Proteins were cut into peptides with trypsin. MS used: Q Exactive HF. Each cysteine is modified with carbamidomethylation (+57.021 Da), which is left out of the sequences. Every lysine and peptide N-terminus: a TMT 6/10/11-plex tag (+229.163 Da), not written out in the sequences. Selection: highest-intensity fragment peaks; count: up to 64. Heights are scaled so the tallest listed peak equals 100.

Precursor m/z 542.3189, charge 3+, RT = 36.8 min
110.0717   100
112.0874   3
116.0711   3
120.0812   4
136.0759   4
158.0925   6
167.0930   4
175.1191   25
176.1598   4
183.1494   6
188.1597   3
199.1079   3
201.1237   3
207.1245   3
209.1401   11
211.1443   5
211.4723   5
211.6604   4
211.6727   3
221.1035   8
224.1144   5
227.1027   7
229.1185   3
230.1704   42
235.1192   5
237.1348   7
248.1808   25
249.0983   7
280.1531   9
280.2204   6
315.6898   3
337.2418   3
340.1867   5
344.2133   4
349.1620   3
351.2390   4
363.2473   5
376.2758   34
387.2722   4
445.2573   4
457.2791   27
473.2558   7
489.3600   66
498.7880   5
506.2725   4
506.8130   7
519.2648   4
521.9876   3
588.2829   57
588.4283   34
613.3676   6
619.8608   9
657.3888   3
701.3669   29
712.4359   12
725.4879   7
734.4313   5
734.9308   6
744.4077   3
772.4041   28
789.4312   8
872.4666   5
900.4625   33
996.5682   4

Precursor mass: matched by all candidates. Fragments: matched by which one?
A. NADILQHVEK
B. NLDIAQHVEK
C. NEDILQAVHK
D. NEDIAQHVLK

Option D, NEDIAQHVLK.

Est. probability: 99%
Labelled peaks: y1 = 376.2758, y2 = 489.3600, y3 = 588.4283, y4 = 725.4879, y4²⁺ = 363.2473, b1 = 344.2133, b2 = 473.2558, b3 = 588.2829, b4 = 701.3669, b5 = 772.4041, b6 = 900.4625, b7²⁺ = 519.2648, a2 = 445.2573, a5 = 744.4077, a6 = 872.4666, int. DI-CO = 201.1237, int. HV-CO = 209.1401, int. DI = 229.1185, int. HV = 237.1348, imm H = 110.0717, intact tag = 230.1704